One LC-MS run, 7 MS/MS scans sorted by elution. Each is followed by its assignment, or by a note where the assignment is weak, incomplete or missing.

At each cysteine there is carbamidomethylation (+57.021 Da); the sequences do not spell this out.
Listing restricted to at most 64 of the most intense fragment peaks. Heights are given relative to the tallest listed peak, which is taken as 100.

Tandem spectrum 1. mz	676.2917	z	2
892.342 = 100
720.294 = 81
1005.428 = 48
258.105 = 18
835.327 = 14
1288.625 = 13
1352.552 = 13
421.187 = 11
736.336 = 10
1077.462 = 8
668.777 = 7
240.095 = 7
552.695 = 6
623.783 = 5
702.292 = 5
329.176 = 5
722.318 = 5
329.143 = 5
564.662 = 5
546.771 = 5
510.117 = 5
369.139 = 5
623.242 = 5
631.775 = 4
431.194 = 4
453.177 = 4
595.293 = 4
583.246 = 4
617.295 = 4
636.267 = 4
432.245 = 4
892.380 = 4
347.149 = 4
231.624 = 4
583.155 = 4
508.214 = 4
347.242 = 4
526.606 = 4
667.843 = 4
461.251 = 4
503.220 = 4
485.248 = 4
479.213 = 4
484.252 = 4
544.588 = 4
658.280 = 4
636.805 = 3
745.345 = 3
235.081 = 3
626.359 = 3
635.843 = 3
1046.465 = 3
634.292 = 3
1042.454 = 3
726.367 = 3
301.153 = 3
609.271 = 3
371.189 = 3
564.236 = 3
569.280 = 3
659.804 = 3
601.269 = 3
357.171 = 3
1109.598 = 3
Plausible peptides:
1) TSSAIGDPSDGGCK (fairly high)
Source protein: Ig-like domain-containing protein (A0A8C2ICA4)
Ions assigned:
892.34	y9
720.29	y7
1005.43	y10
258.11	b3-H2O
835.33	y8
421.19	y4
702.29	y7-H2O
329.14	b4-H2O
623.24	y6
503.22	y10(2+)

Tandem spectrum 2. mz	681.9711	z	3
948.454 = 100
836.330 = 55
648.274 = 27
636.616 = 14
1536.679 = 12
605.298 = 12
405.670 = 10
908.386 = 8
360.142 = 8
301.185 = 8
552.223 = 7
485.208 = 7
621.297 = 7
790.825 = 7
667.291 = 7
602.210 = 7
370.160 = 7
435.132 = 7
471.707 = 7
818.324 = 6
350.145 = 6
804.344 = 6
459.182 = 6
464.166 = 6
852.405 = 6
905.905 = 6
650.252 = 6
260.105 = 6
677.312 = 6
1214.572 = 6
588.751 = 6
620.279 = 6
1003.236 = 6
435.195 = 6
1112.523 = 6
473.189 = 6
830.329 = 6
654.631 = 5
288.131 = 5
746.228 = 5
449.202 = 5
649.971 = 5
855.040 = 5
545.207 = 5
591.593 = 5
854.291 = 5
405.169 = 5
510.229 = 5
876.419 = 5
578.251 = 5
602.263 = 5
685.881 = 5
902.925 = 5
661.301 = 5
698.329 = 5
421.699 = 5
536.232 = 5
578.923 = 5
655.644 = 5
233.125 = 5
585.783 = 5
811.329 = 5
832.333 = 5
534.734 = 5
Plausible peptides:
1) HPHM(+15.99)MWPYPYSHYPGK (low)
2) HPHMM(+15.99)WPYPYSHYPGK (low)
Same sequence; the site is what is uncertain.
Source protein: Proline-rich extensin-like protein EPR1 isoform X2 (LOC109071344, A0A9Q9YV25)
Ions assigned (best match):
948.45	y8
836.33	b6
648.27	internal PYSHY
301.19	y3
790.83	b12(2+)
818.32	b6-H2O
650.25	b5

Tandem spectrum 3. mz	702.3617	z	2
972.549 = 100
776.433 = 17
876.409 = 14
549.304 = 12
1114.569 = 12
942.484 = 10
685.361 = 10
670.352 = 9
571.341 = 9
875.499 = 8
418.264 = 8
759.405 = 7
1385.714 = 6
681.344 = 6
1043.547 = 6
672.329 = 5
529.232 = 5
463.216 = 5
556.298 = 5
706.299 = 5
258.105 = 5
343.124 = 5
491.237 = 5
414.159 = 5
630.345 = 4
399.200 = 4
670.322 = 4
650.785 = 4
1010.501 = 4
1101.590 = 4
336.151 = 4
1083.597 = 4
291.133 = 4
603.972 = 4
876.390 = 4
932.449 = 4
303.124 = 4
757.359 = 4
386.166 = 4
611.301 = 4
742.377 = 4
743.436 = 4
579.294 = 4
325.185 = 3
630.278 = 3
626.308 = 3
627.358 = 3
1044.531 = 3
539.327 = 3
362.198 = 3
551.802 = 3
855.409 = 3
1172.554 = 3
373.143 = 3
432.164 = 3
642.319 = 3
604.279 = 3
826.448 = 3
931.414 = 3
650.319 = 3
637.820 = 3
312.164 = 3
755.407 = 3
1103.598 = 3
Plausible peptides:
1) GSSAEPVQVMSIAK (high)
Ions assigned:
972.55	y9
776.43	y7
549.30	y5
875.50	y8
418.26	y4
759.41	y7-NH3
529.23	b6
414.16	b5-H2O
630.35	y12(2+)
1101.59	y10
1083.60	y10-H2O
303.12	b4
325.19	internal PVQ
855.41	b9
432.16	b5

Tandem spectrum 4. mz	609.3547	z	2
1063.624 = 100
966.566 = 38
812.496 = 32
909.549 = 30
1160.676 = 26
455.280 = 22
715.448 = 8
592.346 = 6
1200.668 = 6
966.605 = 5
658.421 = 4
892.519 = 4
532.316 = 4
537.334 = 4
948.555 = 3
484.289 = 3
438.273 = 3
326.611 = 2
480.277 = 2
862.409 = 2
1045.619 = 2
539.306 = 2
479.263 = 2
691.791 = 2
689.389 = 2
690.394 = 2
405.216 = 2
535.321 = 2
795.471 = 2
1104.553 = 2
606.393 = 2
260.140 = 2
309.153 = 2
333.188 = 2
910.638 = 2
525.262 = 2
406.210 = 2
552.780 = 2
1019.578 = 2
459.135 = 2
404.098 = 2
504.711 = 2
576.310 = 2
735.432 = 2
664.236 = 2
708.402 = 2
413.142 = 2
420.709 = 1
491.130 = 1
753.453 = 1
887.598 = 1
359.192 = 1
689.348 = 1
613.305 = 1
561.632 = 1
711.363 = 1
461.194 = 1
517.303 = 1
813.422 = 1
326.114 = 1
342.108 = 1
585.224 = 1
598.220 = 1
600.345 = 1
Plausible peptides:
1) GPPGPPGGLLVTR (high)
Ions assigned:
1063.62	y11
966.57	y10
812.50	y8
909.55	y9
1160.68	y12
455.28	y9(2+)
715.45	y7
658.42	y6
892.52	y9-NH3
532.32	y11(2+)
537.33	internal PGGLLV
948.56	y10-H2O
438.27	internal PGGLL
1045.62	y11-H2O
535.32	internal PPGGLL
795.47	y8-NH3
309.15	b4
406.21	b5
600.35	p-H2O(2+)

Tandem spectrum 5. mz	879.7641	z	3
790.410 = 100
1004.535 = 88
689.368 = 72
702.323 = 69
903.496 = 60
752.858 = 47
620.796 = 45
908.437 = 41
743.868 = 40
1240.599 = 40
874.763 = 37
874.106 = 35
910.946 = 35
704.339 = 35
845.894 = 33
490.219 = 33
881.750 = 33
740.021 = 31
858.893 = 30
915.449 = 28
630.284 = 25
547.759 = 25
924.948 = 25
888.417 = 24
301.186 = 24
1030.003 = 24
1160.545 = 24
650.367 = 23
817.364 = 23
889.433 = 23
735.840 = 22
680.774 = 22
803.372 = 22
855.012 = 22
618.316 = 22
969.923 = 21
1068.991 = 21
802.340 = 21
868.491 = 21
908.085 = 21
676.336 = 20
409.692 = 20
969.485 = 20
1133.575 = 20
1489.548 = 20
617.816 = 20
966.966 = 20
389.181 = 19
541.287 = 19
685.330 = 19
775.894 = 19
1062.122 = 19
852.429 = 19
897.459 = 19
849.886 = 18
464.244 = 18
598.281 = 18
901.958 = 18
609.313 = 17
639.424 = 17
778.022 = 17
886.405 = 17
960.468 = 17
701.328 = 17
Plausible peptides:
1) TYDHIAPGGSLQYTETITPQYPGK (fairly high)
Ions assigned:
790.41	y7
1004.54	y9
689.37	y6
702.32	b13(2+)
903.50	y8
752.86	b14(2+)
620.80	b12(2+)
1240.60	b12
874.11	p-NH3(3+)
858.89	b16-H2O(2+)
915.45	b17-H2O(2+)
630.28	b5
547.76	b11-H2O(2+)
301.19	y3
1160.55	b21-NH3(2+)
817.36	b15(2+)
618.32	y11(2+) 13C
1133.58	y10
617.82	y11(2+)
389.18	internal PQY
464.24	y4
609.31	y11-NH3(2+)
960.47	y18-NH3(2+)
701.33	b6

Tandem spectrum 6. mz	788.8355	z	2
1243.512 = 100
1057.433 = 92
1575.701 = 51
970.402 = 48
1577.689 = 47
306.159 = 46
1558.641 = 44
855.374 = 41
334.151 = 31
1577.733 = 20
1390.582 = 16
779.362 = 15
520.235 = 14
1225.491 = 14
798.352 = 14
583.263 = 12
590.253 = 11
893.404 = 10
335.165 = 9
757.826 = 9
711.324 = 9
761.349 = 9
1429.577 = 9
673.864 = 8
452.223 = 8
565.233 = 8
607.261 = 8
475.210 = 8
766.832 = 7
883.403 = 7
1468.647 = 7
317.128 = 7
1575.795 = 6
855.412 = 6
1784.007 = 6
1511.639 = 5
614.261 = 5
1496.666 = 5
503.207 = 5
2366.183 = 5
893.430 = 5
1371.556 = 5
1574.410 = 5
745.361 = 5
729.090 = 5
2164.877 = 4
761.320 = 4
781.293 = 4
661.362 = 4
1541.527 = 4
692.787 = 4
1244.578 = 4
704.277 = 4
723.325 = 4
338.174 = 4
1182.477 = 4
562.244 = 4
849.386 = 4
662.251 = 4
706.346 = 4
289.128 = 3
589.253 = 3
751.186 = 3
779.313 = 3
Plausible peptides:
1) WFWSDGSQMNYR (high)
Ions assigned:
1243.51	y10
1057.43	y9
970.40	y8
306.16	a2
855.37	y7
334.15	b2
1390.58	y11
520.24	b3
1225.49	y10-H2O
798.35	y6
583.26	y4
711.32	y5
452.22	y3
607.26	b4
704.28	b5-H2O
589.25	b4-H2O
779.31	b6

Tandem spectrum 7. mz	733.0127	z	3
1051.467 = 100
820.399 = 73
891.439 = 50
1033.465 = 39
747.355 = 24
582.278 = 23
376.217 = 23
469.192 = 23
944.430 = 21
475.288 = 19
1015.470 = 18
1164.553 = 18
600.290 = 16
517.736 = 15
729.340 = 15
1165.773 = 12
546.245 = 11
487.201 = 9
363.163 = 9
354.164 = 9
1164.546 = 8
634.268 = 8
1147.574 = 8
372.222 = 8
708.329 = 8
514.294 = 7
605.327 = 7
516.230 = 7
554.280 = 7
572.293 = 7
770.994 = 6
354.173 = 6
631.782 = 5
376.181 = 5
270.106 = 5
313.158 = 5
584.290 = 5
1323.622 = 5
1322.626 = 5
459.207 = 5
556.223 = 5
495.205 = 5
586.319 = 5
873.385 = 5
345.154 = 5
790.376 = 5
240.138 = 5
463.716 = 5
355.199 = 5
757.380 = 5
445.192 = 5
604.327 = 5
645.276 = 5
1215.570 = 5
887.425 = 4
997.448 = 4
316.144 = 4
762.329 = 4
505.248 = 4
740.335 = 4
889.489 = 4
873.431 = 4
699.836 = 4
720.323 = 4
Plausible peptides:
1) EELDLFQSAICASEEVTQK (high)
Ions assigned:
1051.47	y9
820.40	y7
891.44	y8
1033.47	b9
747.36	b6
582.28	b5-H2O
376.22	y3
469.19	b4-H2O
944.43	b8-H2O
475.29	y4
1015.47	b9-H2O
1164.55	y10
600.29	b5
729.34	b6-H2O
487.20	b4
363.16	internal FQS
354.16	b3-H2O
572.29	a5
1323.62	y12 13C
1322.63	y12
459.21	a4
586.32	y5-H2O
345.15	internal FQS-H2O
790.38	y14-H2O(2+)
445.19	internal SEEV
604.33	y5
873.43	y8-H2O

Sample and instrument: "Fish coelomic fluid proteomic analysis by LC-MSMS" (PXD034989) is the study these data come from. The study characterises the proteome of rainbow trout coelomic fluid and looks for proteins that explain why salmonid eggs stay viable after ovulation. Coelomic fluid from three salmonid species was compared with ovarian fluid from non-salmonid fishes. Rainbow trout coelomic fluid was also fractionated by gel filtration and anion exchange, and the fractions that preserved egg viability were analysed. Protein cleavage by trypsin. What were the spectra measured on? timsTOF Pro.